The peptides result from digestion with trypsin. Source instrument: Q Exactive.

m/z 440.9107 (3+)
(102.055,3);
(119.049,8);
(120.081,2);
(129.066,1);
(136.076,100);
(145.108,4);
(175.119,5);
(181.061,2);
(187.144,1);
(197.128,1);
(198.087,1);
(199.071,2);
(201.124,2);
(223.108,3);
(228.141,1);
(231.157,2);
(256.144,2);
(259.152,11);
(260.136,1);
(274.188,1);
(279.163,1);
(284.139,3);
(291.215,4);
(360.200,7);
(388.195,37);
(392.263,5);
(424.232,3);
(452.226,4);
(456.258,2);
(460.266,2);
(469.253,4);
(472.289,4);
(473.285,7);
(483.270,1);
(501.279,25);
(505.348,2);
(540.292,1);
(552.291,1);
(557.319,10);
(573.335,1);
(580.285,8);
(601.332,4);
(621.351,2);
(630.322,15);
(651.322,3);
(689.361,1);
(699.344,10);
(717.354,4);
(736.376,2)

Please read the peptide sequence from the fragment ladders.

Since the precursor at m/z 440.9107 has charge 3+, its neutral mass is 1319.710 Da.

y series, C-terminal residue first, counted from water plus a proton (19.018):
y1 175.119: +156.101 = R
y2 274.188: +99.069 = V
y3 460.266: +186.078 = W
y4 557.319: +97.053 = P
The gap from the last y ion to the whole peptide (MH+) is 763.40, which corresponds to a gap, left open

b series, read from the N-terminus, starting from a proton (1.007):
b? 452.226: +451.219 = perhaps C(+57.02) + F, after taking off the terminal +144.10 (order unknown)
b? 580.285: +128.059 = Q
b? 651.322: +71.037 = A

From b 651.322, y 557.319 and the neutral mass: 113.08 = L/I

Result: <451.219>QALPWVR, incomplete where a mass is shown. Any L could be I.

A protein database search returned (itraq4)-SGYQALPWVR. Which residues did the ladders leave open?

The gap of 451.219 is (itraq4)-SGY, calculated 451.219.
Calculated mass 1319.711 Da; observed 1319.710 Da.

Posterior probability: 99%
Peak labels: 136.076 = imm. Y, 145.108 = whole tag, 175.119 = y(1), 256.144 = internal PW-28, 274.188 = y(2), 279.163 = y(4)^2, 284.139 = internal PW, 424.232 = a(3), 452.226 = b(3), 460.266 = y(3), 540.292 = y(4)-17, 552.291 = a(4), 557.319 = y(4), 580.285 = b(4), 651.322 = b(5)